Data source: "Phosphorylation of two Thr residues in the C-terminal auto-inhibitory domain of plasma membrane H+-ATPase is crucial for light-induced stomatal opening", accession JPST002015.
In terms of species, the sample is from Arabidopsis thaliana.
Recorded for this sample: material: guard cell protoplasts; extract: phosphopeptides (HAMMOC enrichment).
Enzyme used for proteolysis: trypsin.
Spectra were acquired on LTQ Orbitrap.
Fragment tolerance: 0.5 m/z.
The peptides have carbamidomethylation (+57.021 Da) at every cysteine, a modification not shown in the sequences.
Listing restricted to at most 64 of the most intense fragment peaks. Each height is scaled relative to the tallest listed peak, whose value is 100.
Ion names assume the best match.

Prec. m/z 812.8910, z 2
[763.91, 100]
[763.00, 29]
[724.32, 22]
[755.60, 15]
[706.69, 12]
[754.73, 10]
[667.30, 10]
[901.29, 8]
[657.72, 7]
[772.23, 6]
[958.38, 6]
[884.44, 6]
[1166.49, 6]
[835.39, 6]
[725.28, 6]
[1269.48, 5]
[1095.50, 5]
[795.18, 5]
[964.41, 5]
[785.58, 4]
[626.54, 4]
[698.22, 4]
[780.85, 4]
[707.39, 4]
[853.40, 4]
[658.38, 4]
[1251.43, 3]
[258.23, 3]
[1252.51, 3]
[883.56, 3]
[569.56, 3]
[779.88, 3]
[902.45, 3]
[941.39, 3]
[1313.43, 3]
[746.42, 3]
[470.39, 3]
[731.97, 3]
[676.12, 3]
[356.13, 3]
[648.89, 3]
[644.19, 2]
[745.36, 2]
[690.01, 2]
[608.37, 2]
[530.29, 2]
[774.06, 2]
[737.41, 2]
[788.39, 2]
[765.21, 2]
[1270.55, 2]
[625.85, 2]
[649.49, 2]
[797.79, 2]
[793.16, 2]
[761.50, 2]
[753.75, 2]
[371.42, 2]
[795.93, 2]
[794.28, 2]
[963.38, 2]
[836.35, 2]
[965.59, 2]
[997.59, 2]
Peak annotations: 356.13 = y(2); 667.30 = y(5); 724.32 = y(6); 853.40 = y(7); 1095.50 = y(9); 1166.49 = y(10); 1313.43 = y(11); 706.69 = y(12)²⁺; 530.29 = b(5); 644.19 = b(6); 772.23 = b(7); 901.29 = b(8); 958.38 = b(9); 1269.48 = b(12); 258.23 = y(2)-H3PO4; 835.39 = y(7)-H2O; 963.38 = y(8)-H2O; 964.41 = y(8)-NH3; 997.59 = y(9)-H3PO4; 608.37 = y(11)-H3PO4²⁺; 884.44 = b(8)-NH3; 941.39 = b(9)-NH3; 763.91 = p-H3PO4²⁺; 725.28 = y(6) 13C; 902.45 = b(8) 13C; 965.59 = y(8)-NH3 13C; 1270.55 = b(12) 13C
Possible identities:
* IVVM(ox)ANQEGPTIT(ph)R (prob. 98%)
PTMs: oxidation on M4 and phosphorylation on T13
Formula: C65H114N19O25PS
Calculated monoisotopic mass: 1623.7692 Da
Precursor error: -1.1 ppm
Cleavages seen: 9 of 13
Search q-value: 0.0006
Order not shown by the fragments: I1-V2, P10-I12, T13-R14